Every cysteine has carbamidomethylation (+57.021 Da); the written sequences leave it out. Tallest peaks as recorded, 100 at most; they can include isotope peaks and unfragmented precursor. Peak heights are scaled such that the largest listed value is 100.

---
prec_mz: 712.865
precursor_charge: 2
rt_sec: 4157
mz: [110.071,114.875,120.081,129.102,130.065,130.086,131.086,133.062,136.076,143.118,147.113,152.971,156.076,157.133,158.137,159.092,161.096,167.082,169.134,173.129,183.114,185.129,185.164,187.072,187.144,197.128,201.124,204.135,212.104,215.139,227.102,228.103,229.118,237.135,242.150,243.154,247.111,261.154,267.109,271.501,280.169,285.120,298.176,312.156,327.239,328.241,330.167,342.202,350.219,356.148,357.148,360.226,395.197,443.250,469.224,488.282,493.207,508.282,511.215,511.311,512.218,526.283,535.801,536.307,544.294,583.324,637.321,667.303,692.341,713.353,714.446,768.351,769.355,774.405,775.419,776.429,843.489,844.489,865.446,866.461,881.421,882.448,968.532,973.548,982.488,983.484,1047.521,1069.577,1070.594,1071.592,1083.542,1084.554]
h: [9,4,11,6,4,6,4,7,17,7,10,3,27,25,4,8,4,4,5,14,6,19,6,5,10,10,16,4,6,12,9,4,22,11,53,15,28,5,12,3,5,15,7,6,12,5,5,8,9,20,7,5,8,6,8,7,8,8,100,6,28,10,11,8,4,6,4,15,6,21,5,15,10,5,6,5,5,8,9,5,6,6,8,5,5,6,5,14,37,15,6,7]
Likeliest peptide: LDITTLTGVPEEH [almost certain, 99%]
Modified residues: none
Explained intensity: 37%
Backbone bonds with an ion: 9 of 12
Protein: NADH dehydrogenase [ubiquinone] iron-sulfur protein 4, mitochondrial (NDUFS4, O43181)
Protein positions: 59-71
Taxon: Homo sapiens
Observed mass: 1423.715 Da
Order taken from the database: L1-D2, G8-V9, P10-E11
Peak labels:
110.071  immonium H
156.076  y1
201.124  a2
229.118  b2
267.109  y2-18
285.120  y2
312.156  internal-DIT-18
330.167  internal-DIT
342.202  b3
356.148  internal-PEE
357.148  internal-PEE isotope
443.250  b4
493.207  y4-18
511.215  y4
512.218  y4 isotope
526.283  b5-18
544.294  b5
667.303  y6
768.351  y7
769.355  y7 isotope
982.488  y9
983.484  y9 isotope
1083.542  y10
1084.554  y10 isotope

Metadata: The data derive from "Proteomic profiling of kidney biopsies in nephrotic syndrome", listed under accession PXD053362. The biological material was derived from Homo sapiens. The sample: material: laser-microdissected kidney biopsy tissue (FFPE); clinical group: idiopathic nephrotic syndrome. enzyme=trypsin. The peptide ions were fragmented by HCD; the mass spectrometer was Orbitrap Exploris 480.